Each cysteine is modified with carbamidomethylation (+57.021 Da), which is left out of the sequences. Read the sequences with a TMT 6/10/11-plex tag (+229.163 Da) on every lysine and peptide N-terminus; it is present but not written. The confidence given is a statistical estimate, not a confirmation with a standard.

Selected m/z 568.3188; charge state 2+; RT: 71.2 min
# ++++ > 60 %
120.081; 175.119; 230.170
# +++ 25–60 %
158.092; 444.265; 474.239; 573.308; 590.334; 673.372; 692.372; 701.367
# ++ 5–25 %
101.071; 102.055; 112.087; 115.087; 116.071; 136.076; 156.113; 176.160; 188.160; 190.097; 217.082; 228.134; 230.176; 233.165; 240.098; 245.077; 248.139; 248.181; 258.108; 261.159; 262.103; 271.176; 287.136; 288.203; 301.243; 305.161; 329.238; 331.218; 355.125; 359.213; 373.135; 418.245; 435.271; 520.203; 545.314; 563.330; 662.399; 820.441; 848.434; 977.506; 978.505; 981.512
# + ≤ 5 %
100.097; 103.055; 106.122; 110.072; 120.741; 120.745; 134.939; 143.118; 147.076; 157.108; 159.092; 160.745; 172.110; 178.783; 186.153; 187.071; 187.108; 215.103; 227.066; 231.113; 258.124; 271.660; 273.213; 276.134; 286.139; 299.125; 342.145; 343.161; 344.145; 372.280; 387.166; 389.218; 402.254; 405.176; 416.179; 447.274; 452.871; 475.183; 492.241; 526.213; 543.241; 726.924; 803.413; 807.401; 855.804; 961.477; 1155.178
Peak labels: 175.119: y1 | 288.203: y2 | 435.271: y3 | 563.330: y4 | 692.372: y5 | 807.401: y6 | 329.238: b1 | 444.265: b2 | 573.308: b3 | 701.367: b4 | 848.434: b5 | 157.108: y1-18 | 158.092: y1-17 | 271.176: y2-17 | 418.245: y3-17 | 301.243: a1 | 545.314: a3 | 673.372: a4 | 820.441: a5 | 217.082: internal DE-28 | 227.066: internal DE-18 | 233.165: internal FL-28 | 240.098: internal EQ-18 | 245.077: internal DE | 248.139: internal QF-28 | 258.108: internal EQ | 261.159: internal FL | 276.134: internal QF | 355.125: internal DEQ-18 | 373.135: internal DEQ | 387.166: internal EQF-18 | 389.218: internal QFL | 405.176: internal EQF | 520.203: internal DEQF | 101.071: immonium Q | 102.055: immonium E | 112.087: immonium R-17 | 120.081: immonium F | 230.170: tag ion
Possible identities:
- VDEQFLR, 99%
Modified residues: only the fixed ones; Intensity explained: 68%; Protein match: RNA helicase aquarius (salsa, Q7KSN8)

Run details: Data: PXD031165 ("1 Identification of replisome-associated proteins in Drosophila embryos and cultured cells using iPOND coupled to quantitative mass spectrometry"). Organism of origin: Drosophila melanogaster. Conditions of this sample: material: whole embryos; time: 3-5 h after egg laying (post-MZT); extract: iPOND streptavidin pull-down of EdU-labelled nascent chromatin; multiplexed conditions: EdU pulse and thymidine chase replicates. Proteins were digested with trypsin. Ion dissociation was performed by HCD.